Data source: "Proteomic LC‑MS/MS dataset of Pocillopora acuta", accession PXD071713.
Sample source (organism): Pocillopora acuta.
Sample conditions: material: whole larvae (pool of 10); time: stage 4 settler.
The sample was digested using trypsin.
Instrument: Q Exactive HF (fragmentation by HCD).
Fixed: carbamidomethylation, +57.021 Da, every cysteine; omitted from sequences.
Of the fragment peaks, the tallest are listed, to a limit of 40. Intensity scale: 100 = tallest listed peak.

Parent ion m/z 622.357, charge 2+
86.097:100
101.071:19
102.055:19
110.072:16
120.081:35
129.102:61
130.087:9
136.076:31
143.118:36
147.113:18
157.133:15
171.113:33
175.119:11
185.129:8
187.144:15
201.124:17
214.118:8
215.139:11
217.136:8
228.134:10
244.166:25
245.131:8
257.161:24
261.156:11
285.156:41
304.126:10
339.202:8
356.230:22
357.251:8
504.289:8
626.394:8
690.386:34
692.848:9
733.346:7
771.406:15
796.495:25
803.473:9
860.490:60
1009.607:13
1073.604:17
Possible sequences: {"VAGGVGISVM(+15.99)LPK": "very strong"}
Mods: oxidation on M10
Molecular formula: C55H98N14O16S
Theoretical neutral mass: 1242.7006 Da
Intensity explained: 66%
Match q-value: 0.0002
Neutral mass: 1242.699 Da
Fragment assignments: 86.10 = Imm-L/I | 129.10 = y1-H2O | 860.49 = y8 | 285.16 = b4 | 143.12 = a2 | 690.39 = y6 | 171.11 = b2 | 244.17 = y2 | 796.50 = y8-CH4SO | 257.16 = a4 | 147.11 = y1 | 201.12 = internal IS | 1073.60 = y11 | 1009.61 = y11-CH4SO | 228.13 = b3 | 130.09 = y1-NH3 | 803.47 = y7 | 504.29 = y4 | 214.12 = internal GGV | 357.25 = y3